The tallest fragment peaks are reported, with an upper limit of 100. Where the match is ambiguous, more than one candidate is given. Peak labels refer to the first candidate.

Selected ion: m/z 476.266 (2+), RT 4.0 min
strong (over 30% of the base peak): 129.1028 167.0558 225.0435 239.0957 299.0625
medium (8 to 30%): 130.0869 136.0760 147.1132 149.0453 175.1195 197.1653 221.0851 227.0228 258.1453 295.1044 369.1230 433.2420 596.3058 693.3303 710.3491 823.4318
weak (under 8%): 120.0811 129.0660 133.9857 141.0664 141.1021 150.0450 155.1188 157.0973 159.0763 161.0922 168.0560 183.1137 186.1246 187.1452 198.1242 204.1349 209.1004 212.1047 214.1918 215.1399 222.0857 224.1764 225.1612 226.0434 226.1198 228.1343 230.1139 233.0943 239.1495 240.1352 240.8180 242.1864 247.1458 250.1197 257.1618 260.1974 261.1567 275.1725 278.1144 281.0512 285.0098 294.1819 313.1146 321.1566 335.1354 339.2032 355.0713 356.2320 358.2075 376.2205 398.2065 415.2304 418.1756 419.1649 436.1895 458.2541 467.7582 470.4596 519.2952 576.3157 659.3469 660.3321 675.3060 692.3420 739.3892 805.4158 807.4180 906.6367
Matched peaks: {"147.11": "y(1) +K", "275.17": "y(2) +Q", "376.22": "y(3) +T", "433.24": "y(4) +G", "596.31": "y(5) +Y", "710.35": "y(6) +N", "823.43": "y(7) +I", "242.19": "b(2) +KI", "356.23": "b(3) +N", "519.30": "b(4) +Y", "576.32": "b(5) +G", "805.42": "b(7) +TQ", "129.10": "y(1)-H2O", "130.09": "y(1)-NH3", "257.16": "y(2)-H2O", "258.15": "y(2)-NH3", "358.21": "y(3)-H2O", "415.23": "y(4)-H2O", "692.34": "y(6)-H2O", "224.18": "b(2)-H2O", "225.16": "b(2)-NH3", "339.20": "b(3)-NH3", "659.35": "b(6)-H2O", "660.33": "b(6)-NH3", "214.19": "a(2)", "467.76": "prec-NH3 2+", "335.14": "internal NYG", "136.08": "immonium Y"}
ID: KINYGTQK - 99%
Mods: none
Molecular formula: C42H70N12O13
Calculated monoisotopic mass: 950.5185 Da
Cleavages seen: 7 of 7
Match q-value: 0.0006
Neutral mass: 950.517 Da

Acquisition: The sample: organism: Clostridium kluyveri-dominated enrichment culture; material: cell pellet; medium: mineral medium. Proteins were digested with trypsin. These are HCD spectra acquired on Q Exactive.